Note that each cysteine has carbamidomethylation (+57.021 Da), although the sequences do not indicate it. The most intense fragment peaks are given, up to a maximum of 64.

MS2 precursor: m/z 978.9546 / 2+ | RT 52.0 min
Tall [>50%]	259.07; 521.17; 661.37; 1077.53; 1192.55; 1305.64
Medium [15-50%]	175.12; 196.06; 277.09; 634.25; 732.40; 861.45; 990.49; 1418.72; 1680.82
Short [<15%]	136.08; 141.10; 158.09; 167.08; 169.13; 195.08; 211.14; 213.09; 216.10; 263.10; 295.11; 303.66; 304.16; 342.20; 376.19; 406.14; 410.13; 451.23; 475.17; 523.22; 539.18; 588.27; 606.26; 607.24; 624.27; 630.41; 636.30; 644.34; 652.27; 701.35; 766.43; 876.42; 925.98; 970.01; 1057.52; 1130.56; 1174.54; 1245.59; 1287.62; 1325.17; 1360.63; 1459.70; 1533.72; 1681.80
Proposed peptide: EM[+15.9949]FDLLDSEEAPLFER
How sure: high
Mods: oxidation on M2
Molecular formula: C86H129N19O31S
Error: +6.3 ppm
Explained intensity: 83%
Bonds covered: 12 of 15
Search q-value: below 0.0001
Source protein: DUF1851 domain-containing protein (E3D37_24110, A0AAX2RLZ6)
Protein positions: 142-157
Residues whose order the peaks leave open: E1-M2, F3-D4, P12-L13
Fragment ions: y1 +R 175.12 | y2 +E 304.16 | y3 +F 451.23 | y5 +PL 661.37 | y6 +A 732.40 | y7 +E 861.45 | y8 +E 990.49 | y9 +S 1077.53 | y10 +D 1192.55 | y11 +L 1305.64 | y12 +L 1418.72 | y14 +FD 1680.82 | b2 +EM[+15.9949] 277.09 | b4 +FD 539.18 | b5 +L 652.27 | y1-NH3 158.09 | y5-NH3 644.34 | y10-H2O 1174.54 | y10-NH3(2+) 588.27 | y11-H2O 1287.62 | y12-NH3(2+) 701.35 | b2-CH4SO 213.09 | b2-H2O 259.07 | b3-H2O 406.14 | b4-H2O 521.17 | b5-H2O 634.25 | internal PL 211.14 | internal FD 263.10 | internal M[+15.9949]F 295.11 | internal FDL 376.19

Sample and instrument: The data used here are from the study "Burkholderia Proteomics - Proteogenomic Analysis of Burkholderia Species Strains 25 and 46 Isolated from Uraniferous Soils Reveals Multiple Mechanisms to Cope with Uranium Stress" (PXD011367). Sample source (organism): Burkholderia sp. H5.7(2011). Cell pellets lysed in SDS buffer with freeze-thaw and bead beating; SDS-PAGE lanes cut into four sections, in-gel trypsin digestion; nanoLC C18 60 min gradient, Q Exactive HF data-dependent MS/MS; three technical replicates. The sample: strain: SRS-46; genome: SAMN08567954; material: cells; treatment: uranyl nitrate; dose: 1000 µM uranium; time: 1 day; medium: 4 M medium with 0.04% yeast extract. Proteolysis was carried out with trypsin.